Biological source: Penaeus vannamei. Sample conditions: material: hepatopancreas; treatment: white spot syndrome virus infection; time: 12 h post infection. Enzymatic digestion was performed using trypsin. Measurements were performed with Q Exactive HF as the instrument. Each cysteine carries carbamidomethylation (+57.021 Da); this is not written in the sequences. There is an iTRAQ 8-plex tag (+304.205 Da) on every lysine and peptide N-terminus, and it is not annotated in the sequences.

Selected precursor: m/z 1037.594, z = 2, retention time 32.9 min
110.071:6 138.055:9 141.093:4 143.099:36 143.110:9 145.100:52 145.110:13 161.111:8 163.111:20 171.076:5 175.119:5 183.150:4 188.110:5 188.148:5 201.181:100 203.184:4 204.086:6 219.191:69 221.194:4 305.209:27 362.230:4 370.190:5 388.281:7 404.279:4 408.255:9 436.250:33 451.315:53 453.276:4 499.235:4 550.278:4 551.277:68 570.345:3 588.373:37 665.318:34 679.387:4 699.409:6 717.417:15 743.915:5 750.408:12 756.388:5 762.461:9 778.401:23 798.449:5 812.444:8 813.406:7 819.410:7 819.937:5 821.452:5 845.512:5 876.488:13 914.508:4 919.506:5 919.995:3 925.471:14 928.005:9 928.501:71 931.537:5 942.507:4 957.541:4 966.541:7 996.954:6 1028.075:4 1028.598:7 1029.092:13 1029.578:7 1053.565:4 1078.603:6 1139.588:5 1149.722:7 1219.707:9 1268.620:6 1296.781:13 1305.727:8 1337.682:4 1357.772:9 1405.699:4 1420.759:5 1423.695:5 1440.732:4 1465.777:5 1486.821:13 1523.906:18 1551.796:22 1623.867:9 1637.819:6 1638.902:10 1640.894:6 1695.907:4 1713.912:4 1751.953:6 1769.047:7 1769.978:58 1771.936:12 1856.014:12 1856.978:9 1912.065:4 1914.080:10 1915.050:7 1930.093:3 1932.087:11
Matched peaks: 110.071 H immonium, 305.209 intact tag, 408.255 a(1), 436.250 b(1), 451.315 y(1), 551.277 b(2), 588.373 y(2), 665.318 b(3), 679.387 b(6)^2, 699.409 y(3)-H2O, 717.417 y(3), 743.915 b(7)^2, 750.408 a(4), 762.461 y(7)^2, 778.401 b(4), 812.444 b(8)^2, 925.471 b(5), 1028.598 prec-H2O^2, 1029.092 prec-H2O^2+i, 1149.722 y(4), 1296.781 y(5), 1357.772 b(6), 1486.821 b(7), 1523.906 y(7), 1623.867 b(8)
Top hit: MDNIFKEHK, probability 99%
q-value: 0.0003; Observed mass: 2073.173 Da